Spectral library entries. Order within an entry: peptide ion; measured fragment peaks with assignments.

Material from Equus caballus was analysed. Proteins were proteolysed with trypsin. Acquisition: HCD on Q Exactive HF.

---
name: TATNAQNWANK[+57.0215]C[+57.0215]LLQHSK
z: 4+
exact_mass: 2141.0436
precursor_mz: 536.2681
mz_values: [158.0929,159.0917,171.0768,173.0922,181.0615,186.0884,186.1230,198.0877,200.1032,216.0980,225.0987,226.0805,228.1524,228.1844,234.1451,243.1093,269.1250,273.1345,274.1419,287.1348,299.0625,301.1283,314.1461,353.1991,370.1728,371.2052,388.1819,398.1694,415.0384,424.1850,441.2099,442.1956,459.2214,476.2486,481.2519,482.2368,499.2639,538.2626,569.2661,579.3263,592.8107,612.3502,619.3259,619.8224,628.3333,684.3010,694.3452,713.3641,721.3716,725.4343,761.3718,769.8832,778.3945,795.4015,825.3993,833.9113,842.9242,860.9224,869.4292,877.9425,885.4600,1070.5818,1184.6145,1255.6541]
intensity_values: [98,1000,105,722,75,89,185,106,78,454,118,97,89,107,338,130,136,160,95,262,194,101,96,126,152,513,118,82,86,85,109,87,223,120,161,182,264,314,96,75,418,325,78,141,750,103,81,76,385,226,90,170,415,99,112,199,75,86,142,182,450,110,188,163]
ann: ["int(NA-CO)","imm. W",null,"b2",null,"int(NA)",null,"int(TN-H2O)","int(AQ)","int(TN)","int(HS)",null,null,null,"y2","int(QN)","int(ATN-H2O)","int(NW-CO)","b3","int(ATN)",null,"int(NW)","int(NAQ)","y3-H2O","b4-H2O","y3","b4",null,null,null,"b5-H2O","b5-NH3","b5",null,"y11^3+","y4-NH3","y4",null,"b6-H2O",null,"y9^2+","y5","y10-H2O^2+","y10-NH3^2+","y10^2+","b7-NH3",null,null,"y11^2+","y6",null,"y12-NH3^2+","y12^2+",null,null,"y13-NH3^2+",null,null,"y14-NH3^2+","y14^2+","y7","y8","y9","y10"]
Confidence: 90%

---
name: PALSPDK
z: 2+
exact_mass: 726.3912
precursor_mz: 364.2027
mz_values: [84.0443,84.0809,86.0965,101.0708,101.1072,104.0528,110.0713,120.0808,129.1024,130.0865,136.0754,141.1024,141.1161,145.0973,147.1129,157.0968,169.0971,173.0909,175.1188,185.0913,201.1231,213.0867,219.6376,226.1191,228.1689,231.0977,252.6317,256.1294,262.1386,272.1636,280.6583,282.1820,300.1185,301.1257,306.8089,307.1425,310.1756,322.7603,323.1704,341.1789,349.1865,351.2016,355.1947,359.1924,367.1970,369.2143,387.1980,411.1858,428.2110,446.2243,459.7078,466.2658,510.1754,541.2971,543.2896,559.3084,561.3071,581.2893,588.3016,609.2448,612.3311,630.2108,630.3456,630.4805]
intensity_values: [47,287,136,50,23,27,162,27,283,274,125,679,40,182,341,78,638,43,57,82,27,120,46,20,208,40,39,27,99,24,43,126,65,32,21,24,32,22,38,89,31,65,30,869,25,202,91,30,68,477,59,20,40,79,105,476,26,68,63,20,65,21,1000,29]
ann: [null,"imm. K-NH3","imm. L/I",null,"imm. K",null,null,null,"y1-H2O","y1-NH3",null,"a2",null,null,"y1","int(SP-CO)","b2",null,null,"int(SP)","int(LS)","int(PD)",null,null,null,null,null,null,"y2",null,null,"b3","int(SPD)",null,null,null,null,null,null,"y3-H2O",null,"b4-H2O","parent-H2O^2+","y3",null,"b4",null,null,"y4-H2O","y4",null,"b5",null,"y5-H2O",null,"y5",null,"b6",null,null,"y6-H2O",null,"y6",null]
Confidence: 99%

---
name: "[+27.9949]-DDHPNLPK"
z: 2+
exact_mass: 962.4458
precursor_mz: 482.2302
mz_values: [102.0551,110.0713,120.0816,129.0659,129.1021,130.0862,133.0430,136.0757,147.0765,147.1128,159.0767,175.1189,187.0710,187.1438,201.1244,212.0673,212.1030,213.0873,215.1390,221.1037,223.1571,226.1550,228.1685,229.0931,236.0676,239.1506,244.1655,246.1278,249.0993,253.0941,325.1866,353.2069,357.2536,368.1198,396.1149,410.7166,447.2102,450.1799,473.2248,474.2435,528.7635,568.3456,577.2750,578.2719,579.2198,584.3147,589.1977,597.3508,599.2457,607.2102,636.2539,637.3054,646.3591,659.3061,665.3028,692.2987,702.2888,714.2910,720.2933,724.3743,735.3215,750.3884,778.3882,835.3641]
intensity_values: [54,1000,50,48,394,198,96,86,50,387,45,123,61,145,62,71,209,47,127,71,47,241,250,125,43,67,842,45,78,104,294,184,67,323,545,120,60,76,117,68,43,816,46,226,83,99,59,55,66,565,292,201,88,445,376,417,78,53,664,63,97,149,97,47]
ann: [null,"imm. H",null,null,"y1-H2O","y1-NH3",null,null,null,"y1",null,null,null,null,null,null,"int(PN)",null,null,null,null,"y2-H2O",null,null,null,null,"y2",null,null,"int(DH)","int(PNL)","y6^2+","y3","a3","b3","y7^2+",null,null,"parent-H2O^2+",null,null,"y5",null,null,"a5",null,"b5-H2O",null,null,"b5",null,null,null,null,null,"a6","b6-H2O",null,"b6",null,null,null,null,null]
Confidence: 90%

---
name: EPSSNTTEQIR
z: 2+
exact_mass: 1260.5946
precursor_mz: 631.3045
mz_values: [147.0764,147.1129,159.0917,171.1125,175.1188,181.0965,187.0870,199.1083,209.0921,216.1004,228.1691,240.1338,258.1439,276.1555,288.1350,288.2027,289.1144,296.1246,299.1020,312.1699,316.1300,357.1927,365.1449,383.1558,387.1668,416.2640,422.7186,423.2137,444.2225,445.2119,458.2390,462.2353,466.2423,486.2339,498.2014,528.2993,545.3077,546.3060,561.3038,567.2845,598.2476,599.2396,605.2888,614.3364,614.7629,646.3540,647.3580,648.3693,664.2686,730.3971,747.3975,748.4037,844.4315,845.4152,861.4461,862.4468,931.4491,932.4626,948.4852,949.4769,1018.4977,1019.4925,1035.5204,1036.5100]
intensity_values: [91,167,485,56,220,144,40,56,217,42,241,83,193,404,61,75,37,100,60,40,332,365,51,45,39,112,48,61,46,65,81,1000,51,188,49,37,111,125,67,110,42,39,38,82,40,185,228,38,41,40,210,377,94,86,94,250,40,60,42,154,62,90,63,260]
ann: [null,null,null,null,"y1",null,null,"a2","b2-H2O",null,null,null,null,null,null,"y2","int(SSN)","b3-H2O",null,null,null,null,null,"b4-H2O",null,"y3","y7-NH3^2+",null,null,null,null,null,null,null,null,null,"y4",null,null,null,"b6-H2O","b6-NH3",null,null,null,"y5",null,null,null,null,"y6",null,"y7-NH3",null,"y7",null,"y8-NH3",null,"y8",null,"y9-NH3",null,"y9",null]
Confidence: 99%

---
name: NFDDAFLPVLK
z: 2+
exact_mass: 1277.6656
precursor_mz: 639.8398
mz_values: [136.0757,138.4760,147.1125,159.0916,172.1144,174.2928,175.0868,175.1199,197.1288,217.0978,217.1367,228.1466,228.1781,234.1237,245.0932,245.1283,260.1976,262.1189,302.0981,310.2128,344.1980,377.1459,378.1360,403.1598,456.3178,459.1505,463.6483,562.2520,569.4027,716.4700,787.5095,902.5372,939.5964,1017.5624,1174.6168]
intensity_values: [97,46,129,80,49,40,56,81,70,150,96,201,1000,769,69,102,172,192,98,90,130,66,51,60,793,58,70,69,142,192,180,164,71,363,95]
ann: [null,null,"y1",null,null,null,null,null,"int(PV)",null,null,null,null,"a2","b2-NH3",null,"y2","b2","int(DDA)","int(LPV)",null,"b3",null,null,"y4",null,null,null,"y5","y6","y7","y8",null,"y9",null]
Confidence: 99%

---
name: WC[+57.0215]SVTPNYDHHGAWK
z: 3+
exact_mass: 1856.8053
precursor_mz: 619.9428
mz_values: [156.0791,159.0917,159.1111,170.0601,187.0858,187.1067,201.1216,204.1132,212.1040,228.1121,228.1805,230.0612,247.0899,248.0689,275.0790,288.1549,293.1135,302.0959,319.1211,326.1107,329.1278,330.0892,333.1930,343.1399,347.1147,368.1895,403.1343,430.1707,448.1823,461.2513,490.1919,564.2584,578.2537,598.3130,602.3138,603.7762,604.7663,612.7817,614.2706,654.3020,663.3053,735.3655,738.3669,739.3503,747.8386,756.3535,764.3115,795.3801,827.8489,836.8633,837.4328,850.3989,892.3828,1013.4581,1014.4468,1078.4652,1127.5015,1128.4896,1138.4500,1206.5624,1207.5453,1224.5575,1325.6031,1326.5833]
intensity_values: [43,1000,134,420,78,183,50,116,107,55,98,58,86,81,63,60,68,122,126,42,114,63,120,56,152,99,56,49,51,146,83,87,43,150,80,141,43,656,50,100,312,154,145,44,45,118,47,45,43,54,84,101,61,98,52,58,85,44,43,59,59,463,104,43]
ann: [null,"imm. W","int(SV-CO)",null,null,"int(SV)","int(VT)",null,"int(PN)",null,null,"int(C[+57.0215]S-H2O)",null,"int(C[+57.0215]S)",null,"int(SVT)",null,null,"a2",null,null,null,"y2",null,"b2","y6^2+",null,null,null,"y4","int(PNYD)","y9^2+",null,"y5",null,"y10-H2O^2+",null,"y10^2+","parent-NH3^3+","y11-H2O^2+","y11^2+","y6",null,null,"y13-NH3^2+","y13^2+","int(PNYDHH)",null,"y14-NH3^2+",null,null,"y7",null,"y8",null,null,"y9",null,null,null,null,"y10","y11",null]
Confidence: 99%